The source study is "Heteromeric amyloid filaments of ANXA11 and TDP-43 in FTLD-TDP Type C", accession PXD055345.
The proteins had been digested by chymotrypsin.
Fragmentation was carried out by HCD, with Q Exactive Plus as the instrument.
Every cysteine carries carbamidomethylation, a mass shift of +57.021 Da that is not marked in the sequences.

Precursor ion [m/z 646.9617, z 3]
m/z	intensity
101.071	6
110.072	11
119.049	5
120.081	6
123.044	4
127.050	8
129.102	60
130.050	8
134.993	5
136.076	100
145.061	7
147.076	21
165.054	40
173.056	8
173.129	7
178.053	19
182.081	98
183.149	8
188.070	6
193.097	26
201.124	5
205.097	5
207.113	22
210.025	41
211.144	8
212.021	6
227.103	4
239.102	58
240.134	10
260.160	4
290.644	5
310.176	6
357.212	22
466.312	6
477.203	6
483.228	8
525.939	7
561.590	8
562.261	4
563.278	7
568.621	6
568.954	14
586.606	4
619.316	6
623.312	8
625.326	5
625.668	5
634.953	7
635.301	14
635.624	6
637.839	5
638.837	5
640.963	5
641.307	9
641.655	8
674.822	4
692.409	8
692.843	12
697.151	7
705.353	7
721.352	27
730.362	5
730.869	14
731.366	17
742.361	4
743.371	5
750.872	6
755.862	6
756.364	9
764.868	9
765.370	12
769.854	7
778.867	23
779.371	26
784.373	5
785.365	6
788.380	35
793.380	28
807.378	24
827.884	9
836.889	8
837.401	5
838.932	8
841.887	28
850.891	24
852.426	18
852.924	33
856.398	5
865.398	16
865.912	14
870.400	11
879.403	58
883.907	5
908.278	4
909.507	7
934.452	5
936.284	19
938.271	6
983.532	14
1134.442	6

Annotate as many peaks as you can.
182.081 [y1+] | 239.102 [y2+] | 1134.442 [y10+] | 883.907 [y16++] | 173.056 [b2+] | 483.228 [b5+] | 290.644 [b6++] | 721.352 [b13++] | 778.867 [b14++] | 807.378 [b15++] | 850.891 [b16++] | 879.403 [b17++] | 769.854 [b14-H2O++] | 841.887 [b16-H2O++] | 870.400 [b17-H2O++] | 145.061 [a2+] | 640.963 [prec-H2O+++] | 136.076 [imm Y] | 779.371 [b14++ isotope]

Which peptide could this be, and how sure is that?
GDGPRPPKMARYDN[Deamidated]GSGY (0.98)

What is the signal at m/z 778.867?
It is b14++ at m/z 778.867: the first 14 residues (GDGPRPPKMARYDN), charge 2+.

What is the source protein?
ATP-dependent RNA helicase A (DHX9, Q08211), residues 1156 to 1173.

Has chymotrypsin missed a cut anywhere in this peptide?
1, C-terminal to Y12.

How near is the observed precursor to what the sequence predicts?
We calculate m/z 646.9636, so the error is -3.0 ppm.